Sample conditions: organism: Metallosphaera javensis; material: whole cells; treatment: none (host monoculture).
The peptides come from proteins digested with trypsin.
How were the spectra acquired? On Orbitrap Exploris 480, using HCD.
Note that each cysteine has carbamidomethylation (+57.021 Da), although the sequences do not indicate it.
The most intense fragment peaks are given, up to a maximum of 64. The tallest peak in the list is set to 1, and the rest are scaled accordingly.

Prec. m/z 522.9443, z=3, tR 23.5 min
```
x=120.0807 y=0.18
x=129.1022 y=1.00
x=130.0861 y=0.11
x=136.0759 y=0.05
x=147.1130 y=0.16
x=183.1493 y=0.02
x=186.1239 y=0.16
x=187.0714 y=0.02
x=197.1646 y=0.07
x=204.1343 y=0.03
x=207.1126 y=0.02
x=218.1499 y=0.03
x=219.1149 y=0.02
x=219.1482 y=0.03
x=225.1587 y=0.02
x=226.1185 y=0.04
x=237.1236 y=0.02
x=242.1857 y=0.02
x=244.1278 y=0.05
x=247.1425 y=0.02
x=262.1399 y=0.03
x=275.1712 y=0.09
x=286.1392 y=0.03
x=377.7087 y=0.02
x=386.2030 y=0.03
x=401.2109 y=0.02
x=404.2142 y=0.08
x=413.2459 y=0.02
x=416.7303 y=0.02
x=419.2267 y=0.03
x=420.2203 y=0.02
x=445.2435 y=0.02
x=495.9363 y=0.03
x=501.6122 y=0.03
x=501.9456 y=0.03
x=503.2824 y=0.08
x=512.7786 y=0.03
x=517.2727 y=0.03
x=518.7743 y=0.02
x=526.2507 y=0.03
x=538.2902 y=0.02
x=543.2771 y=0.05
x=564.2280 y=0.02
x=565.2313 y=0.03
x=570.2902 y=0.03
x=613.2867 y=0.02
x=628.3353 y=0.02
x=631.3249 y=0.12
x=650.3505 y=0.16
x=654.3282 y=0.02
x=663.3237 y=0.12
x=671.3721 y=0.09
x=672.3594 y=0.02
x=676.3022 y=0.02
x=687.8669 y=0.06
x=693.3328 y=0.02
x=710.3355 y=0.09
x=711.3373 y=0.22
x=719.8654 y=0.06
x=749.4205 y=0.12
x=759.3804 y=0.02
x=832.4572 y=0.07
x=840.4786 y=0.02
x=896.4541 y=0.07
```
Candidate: KIGEDKM[+15.9949]VFVEGAK - 99%
Modifications: oxidation on M7; Elemental formula: C69H115N17O22S; Error: -0.8 ppm; Intensity explained: 69%; Bonds covered: 12 of 13; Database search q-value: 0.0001
Fragment annotation:
129.1022  y1-H2O
120.0807  immonium F
147.1130  y1
650.3505  y6
663.3237  y12(2+)
749.4205  y7
631.3249  y12-CH4SO(2+)
130.0861  y1-NH3
275.1712  y3
671.3721  b6
503.2824  y5
404.2142  y4
896.4541  y8
832.4572  y8-CH4SO
719.8654  y13(2+)
687.8669  y13-CH4SO(2+)
543.2771  b5
501.9456  precursor-CH4SO(3+) 13C
501.6122  precursor-CH4SO(3+)
218.1499  y2
512.7786  y9(2+)
570.2902  y10(2+)
526.2507  b5-NH3
517.2727  precursor-NH3(3+)
286.1392  VEG internal
386.2030  y4-H2O
538.2902  y10-CH4SO(2+)
242.1857  b2
225.1587  b2-NH3